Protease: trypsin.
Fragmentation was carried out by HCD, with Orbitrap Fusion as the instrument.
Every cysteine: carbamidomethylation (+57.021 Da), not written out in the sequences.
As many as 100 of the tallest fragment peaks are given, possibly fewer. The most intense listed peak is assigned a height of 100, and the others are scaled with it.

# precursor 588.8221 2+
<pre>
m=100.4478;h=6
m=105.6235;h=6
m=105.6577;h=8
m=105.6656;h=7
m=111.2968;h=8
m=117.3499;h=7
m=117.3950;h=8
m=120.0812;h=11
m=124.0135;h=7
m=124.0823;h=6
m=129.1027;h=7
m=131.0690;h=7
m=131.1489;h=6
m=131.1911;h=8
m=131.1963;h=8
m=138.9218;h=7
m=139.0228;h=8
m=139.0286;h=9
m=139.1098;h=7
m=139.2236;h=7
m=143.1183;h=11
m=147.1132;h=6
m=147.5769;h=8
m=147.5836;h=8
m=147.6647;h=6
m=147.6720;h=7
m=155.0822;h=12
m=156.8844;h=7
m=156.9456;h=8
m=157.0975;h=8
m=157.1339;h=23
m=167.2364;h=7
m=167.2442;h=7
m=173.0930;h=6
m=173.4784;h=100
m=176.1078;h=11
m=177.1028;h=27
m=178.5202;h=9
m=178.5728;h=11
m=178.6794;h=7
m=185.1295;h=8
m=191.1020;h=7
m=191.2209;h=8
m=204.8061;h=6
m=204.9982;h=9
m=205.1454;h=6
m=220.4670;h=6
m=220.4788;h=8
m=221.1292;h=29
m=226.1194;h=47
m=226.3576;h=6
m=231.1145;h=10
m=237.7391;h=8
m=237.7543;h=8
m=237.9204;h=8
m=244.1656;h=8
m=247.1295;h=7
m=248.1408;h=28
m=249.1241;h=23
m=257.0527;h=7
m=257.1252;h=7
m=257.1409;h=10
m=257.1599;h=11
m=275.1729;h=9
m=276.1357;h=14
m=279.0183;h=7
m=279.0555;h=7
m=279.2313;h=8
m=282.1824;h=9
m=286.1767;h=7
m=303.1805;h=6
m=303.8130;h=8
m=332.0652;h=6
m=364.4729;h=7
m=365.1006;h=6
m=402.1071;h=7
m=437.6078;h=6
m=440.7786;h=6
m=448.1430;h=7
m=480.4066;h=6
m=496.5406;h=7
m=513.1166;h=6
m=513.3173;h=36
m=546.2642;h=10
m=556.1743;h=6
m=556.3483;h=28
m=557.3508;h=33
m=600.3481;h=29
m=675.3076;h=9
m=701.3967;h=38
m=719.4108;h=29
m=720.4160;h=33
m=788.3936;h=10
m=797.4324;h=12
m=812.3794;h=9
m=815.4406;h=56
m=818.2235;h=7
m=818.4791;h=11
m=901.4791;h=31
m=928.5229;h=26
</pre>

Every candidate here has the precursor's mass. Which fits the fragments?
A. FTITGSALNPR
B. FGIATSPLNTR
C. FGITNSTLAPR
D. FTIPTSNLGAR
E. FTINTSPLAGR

Option E, FTINTSPLAGR. Matched ions (b and y): 3 for A, 2 for B, 1 for C, 4 for D and 8 for E.

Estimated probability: 99%
Fragment annotation:
- 120.08: F immonium
- 221.13: a2
- 231.11: b2-H2O
- 249.12: b2
- 257.16: y5++
- 282.18: internal PLA
- 303.18: y3
- 513.32: y5
- 600.35: y6
- 701.40: y7
- 797.43: y8-H2O
- 815.44: y8
- 928.52: y9
Probably mixed in: ATALVYPALAGK (2+, m/z 587.85): y1 147.11, b2 173.09, y3 275.17, y6 556.35, y7 719.41, y8 818.48